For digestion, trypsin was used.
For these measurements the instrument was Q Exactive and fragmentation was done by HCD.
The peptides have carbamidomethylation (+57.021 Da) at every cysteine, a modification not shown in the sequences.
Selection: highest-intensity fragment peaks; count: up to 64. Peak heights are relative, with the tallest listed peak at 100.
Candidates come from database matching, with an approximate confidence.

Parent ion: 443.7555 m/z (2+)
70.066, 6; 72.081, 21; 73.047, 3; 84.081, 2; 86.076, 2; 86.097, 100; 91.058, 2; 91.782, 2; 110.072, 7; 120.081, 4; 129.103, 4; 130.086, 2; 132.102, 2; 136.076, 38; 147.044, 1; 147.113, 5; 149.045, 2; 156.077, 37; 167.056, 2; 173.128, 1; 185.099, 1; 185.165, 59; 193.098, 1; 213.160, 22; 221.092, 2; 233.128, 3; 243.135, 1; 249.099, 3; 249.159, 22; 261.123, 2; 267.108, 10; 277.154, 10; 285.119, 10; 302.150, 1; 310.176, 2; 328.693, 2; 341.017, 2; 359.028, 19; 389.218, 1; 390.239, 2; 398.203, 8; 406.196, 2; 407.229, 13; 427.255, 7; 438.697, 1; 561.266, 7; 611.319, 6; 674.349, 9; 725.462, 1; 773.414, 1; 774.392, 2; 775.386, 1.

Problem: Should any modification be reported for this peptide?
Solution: No, nothing to report.

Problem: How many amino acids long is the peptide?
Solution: A total of 7 residues.

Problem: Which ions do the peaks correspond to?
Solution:
156.08  y1
285.12  y2
398.20  y3
561.27  y4
674.35  y5
773.41  y6
213.16  b2
267.11  y2-H2O
185.17  a2
243.14  int. LE
249.16  int. LY-CO
277.15  int. LY
390.24  int. LYL
406.20  int. YLE
72.08  imm V
86.10  imm L/I
110.07  imm H
136.08  imm Y

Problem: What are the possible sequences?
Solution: LVLYLEH, secure

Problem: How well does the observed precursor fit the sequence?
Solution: With a calculated m/z of 443.7553, the error comes to +0.5 ppm.